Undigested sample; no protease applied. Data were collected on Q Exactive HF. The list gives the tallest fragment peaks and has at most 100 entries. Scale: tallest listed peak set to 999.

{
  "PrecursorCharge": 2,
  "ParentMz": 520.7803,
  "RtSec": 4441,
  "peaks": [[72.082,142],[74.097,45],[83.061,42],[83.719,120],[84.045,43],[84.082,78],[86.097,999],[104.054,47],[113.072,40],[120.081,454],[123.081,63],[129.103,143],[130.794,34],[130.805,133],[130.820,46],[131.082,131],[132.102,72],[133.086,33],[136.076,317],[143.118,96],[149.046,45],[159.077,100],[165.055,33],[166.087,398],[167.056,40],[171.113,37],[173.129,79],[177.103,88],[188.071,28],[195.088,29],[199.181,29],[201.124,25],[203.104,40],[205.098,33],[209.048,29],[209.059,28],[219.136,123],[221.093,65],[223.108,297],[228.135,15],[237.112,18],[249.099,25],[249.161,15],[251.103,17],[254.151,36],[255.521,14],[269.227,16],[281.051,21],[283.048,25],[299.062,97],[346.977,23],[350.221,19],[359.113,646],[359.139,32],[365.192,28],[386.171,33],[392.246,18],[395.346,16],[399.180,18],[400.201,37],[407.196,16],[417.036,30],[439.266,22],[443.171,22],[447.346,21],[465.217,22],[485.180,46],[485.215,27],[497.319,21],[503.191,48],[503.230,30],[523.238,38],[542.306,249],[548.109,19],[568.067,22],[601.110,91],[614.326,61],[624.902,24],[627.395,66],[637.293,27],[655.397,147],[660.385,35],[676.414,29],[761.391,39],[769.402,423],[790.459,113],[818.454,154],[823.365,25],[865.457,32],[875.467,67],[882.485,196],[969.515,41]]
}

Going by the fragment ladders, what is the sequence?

A neutral mass of 1039.546 Da follows from the precursor at m/z 520.7803 with charge 2+.

y ladder (C-terminus first), start = water + proton (19.018):
y1 166.087: +147.069 = F
y2 223.108: +57.021 = G
y3 386.171: +163.063 = Y
y 769.402: +383.231 = residues left unassigned
y 882.485: +113.083 = L/I
y 969.515: +87.030 = S
Last y ion to whole peptide (MH+): 71.04 = A

Here is the b series, read from the N-terminus and starting from a proton (1.007):
b2 159.077: +158.070 = a gap (could be A + S, or G + T, in either order)
b 542.306: +383.229 = residues left unassigned
b 818.454: +276.148 = a gap (could be L/I + Y, in either order)
b 875.467: +57.013 = G
MH+ less water exceeds the last b ion by 147.08, corresponding to F

The complement of y 769.402 lies 270.15 from b 542.306: a gap (could be N + R, in either order)
The complement of y 386.171 lies 113.08 from b 542.306: L/I

These steps get as far as ASL<gap 270.15>LYGF, leaving the gaps open. Any L could be I.

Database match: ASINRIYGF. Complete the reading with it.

NR weighs 270.144, for the gap of 270.15.
Its calculated mass is 1039.545 Da, and the precursor gives 1039.546.

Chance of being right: 99%
Assignments:
166.087  y1 +F
223.108  y2 +G
386.171  y3 +Y
769.402  y6 +NRI
882.485  y7 +I
969.515  y8 +S
159.077  b2 +AS
542.306  b5 +INR
818.454  b7 +IY
875.467  b8 +G
205.098  y2-H2O
865.457  y7-NH3
254.151  b3-H2O
131.082  a2
790.459  a7
173.129  int(SI-CO)
201.124  int(SI)
221.093  int(YG)
228.135  int(IN)
497.319  int(INRI)
86.097  immonium L/I
120.081  immonium F
136.076  immonium Y